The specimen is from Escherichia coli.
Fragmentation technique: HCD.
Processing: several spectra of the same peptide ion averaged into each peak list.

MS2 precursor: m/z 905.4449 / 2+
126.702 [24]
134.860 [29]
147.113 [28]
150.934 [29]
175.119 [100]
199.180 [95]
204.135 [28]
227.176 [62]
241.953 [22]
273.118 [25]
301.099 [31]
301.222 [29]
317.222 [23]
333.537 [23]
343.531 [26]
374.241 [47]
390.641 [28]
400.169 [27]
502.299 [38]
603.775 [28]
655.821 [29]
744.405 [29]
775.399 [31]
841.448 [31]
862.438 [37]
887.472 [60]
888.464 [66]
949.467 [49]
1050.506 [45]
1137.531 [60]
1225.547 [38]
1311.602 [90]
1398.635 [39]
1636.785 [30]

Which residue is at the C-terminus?
It is lysine (K).

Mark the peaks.
y1 at 147.113, a2 at 199.180, y2 at 204.135, b2 at 227.176, int GQS at 273.118, y3 at 317.222, y4 at 374.241, y5 at 502.299, y13-H2O 2+ at 603.775, y8 at 775.399, y9 at 862.438, y10 at 949.467, y11 at 1050.506, y12 at 1137.531, y14 at 1311.602, y15 at 1398.635

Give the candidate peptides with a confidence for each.
LLGQSSSSTSSSADQGLGK [0.99]

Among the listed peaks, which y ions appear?
y1, y2, y3, y4, y5, y8, y9, y10, y11, y12, y14 and y15.